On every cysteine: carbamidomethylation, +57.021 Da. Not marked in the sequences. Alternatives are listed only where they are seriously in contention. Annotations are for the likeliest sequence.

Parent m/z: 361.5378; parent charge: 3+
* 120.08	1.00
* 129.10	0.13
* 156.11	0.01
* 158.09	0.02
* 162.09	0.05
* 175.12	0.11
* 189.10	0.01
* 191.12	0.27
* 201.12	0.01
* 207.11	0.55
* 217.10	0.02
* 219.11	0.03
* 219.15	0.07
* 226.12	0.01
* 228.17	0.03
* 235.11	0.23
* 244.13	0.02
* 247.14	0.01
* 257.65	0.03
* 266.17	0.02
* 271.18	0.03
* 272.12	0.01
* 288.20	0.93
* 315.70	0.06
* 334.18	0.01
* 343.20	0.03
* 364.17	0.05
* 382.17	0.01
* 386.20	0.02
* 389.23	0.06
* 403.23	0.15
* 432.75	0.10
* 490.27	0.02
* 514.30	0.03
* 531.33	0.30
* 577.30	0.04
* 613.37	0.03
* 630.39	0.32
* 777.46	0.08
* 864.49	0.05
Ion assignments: 175.12 -> y1 +R, 288.20 -> y2 +L, 403.23 -> y3 +D, 531.33 -> y4 +K, 266.17 -> y4 2+, 630.39 -> y5 +V, 315.70 -> y5 2+, 777.46 -> y6 +F, 389.23 -> y6 2+, 864.49 -> y7 +S, 432.75 -> y7 2+, 219.11 -> b2 +AF, 158.09 -> y1-NH3, 271.18 -> y2-NH3, 386.20 -> y3-NH3, 514.30 -> y4-NH3, 257.65 -> y4-NH3 2+, 613.37 -> y5-NH3, 191.12 -> a2, 207.11 -> int. FS-CO, 217.10 -> int. FS-H2O, 219.15 -> int. FV-CO, 228.17 -> int. VK, 235.11 -> int. FS, 244.13 -> int. KD, 247.14 -> int. FV, 334.18 -> int. SFV, 343.20 -> int. VKD, 364.17 -> int. FSF-H2O, 382.17 -> int. FSF, 490.27 -> int. FVKD, 120.08 -> imm(F)
Putative IDs:
1. AFSFVKDLR | 99%
Molecular formula: C51H79N13O13 | Error: -0.4 ppm | Intensity explained: 94% | Precursor neutral mass: 1081.592 Da

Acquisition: Conditions of this sample: run type: standard. Fragmentation type: HCD. Material: synthetic peptides.